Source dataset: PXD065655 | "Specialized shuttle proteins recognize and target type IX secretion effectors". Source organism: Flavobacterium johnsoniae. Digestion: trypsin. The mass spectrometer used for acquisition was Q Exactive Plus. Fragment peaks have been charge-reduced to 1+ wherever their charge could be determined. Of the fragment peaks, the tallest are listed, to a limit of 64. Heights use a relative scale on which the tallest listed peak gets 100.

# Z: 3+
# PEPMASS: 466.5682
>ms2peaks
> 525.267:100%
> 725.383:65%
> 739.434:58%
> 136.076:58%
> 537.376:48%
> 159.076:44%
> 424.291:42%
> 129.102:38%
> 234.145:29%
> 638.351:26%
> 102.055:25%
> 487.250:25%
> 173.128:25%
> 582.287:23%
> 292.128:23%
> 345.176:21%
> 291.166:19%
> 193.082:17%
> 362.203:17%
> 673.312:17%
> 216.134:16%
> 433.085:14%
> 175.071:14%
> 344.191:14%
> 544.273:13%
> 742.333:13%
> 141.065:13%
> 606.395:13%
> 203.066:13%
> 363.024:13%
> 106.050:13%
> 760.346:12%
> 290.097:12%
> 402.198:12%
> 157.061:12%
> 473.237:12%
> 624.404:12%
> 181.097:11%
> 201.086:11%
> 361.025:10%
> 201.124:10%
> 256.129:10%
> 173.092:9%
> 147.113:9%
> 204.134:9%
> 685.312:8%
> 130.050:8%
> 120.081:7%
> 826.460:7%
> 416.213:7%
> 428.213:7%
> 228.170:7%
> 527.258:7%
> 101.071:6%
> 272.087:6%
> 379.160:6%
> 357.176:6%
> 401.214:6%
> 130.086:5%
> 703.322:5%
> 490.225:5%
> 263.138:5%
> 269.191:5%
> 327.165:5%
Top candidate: TDKGFEISTQSGK
Confidence: 0.90
Modifications: none
Mass error: -0.5 ppm
Intensity explained: 16%
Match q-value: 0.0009
Source protein: Pyridine nucleotide-disulfide oxidoreductase (BKM63_16540, A0A1J7C5J6)
Location: 89-101
Species: Flavobacterium johnsoniae
Precursor neutral mass: 1396.683 Da
Residues the ladder does not order: T1-K3, F5-Q10
Fragment ions: 129.10 (y1-H2O); 102.06 (imm(E)); 345.18 (b3); 291.17 (y3); 402.20 (b4); 173.09 (b3^2); 147.11 (y1); 204.13 (y2); 120.08 (imm(F)); 416.21 (y8-H2O^2); 527.26 (y10^2); 101.07 (imm(Q)); 401.21 (y4-H2O); 130.09 (y1-NH3); 327.17 (b3-H2O)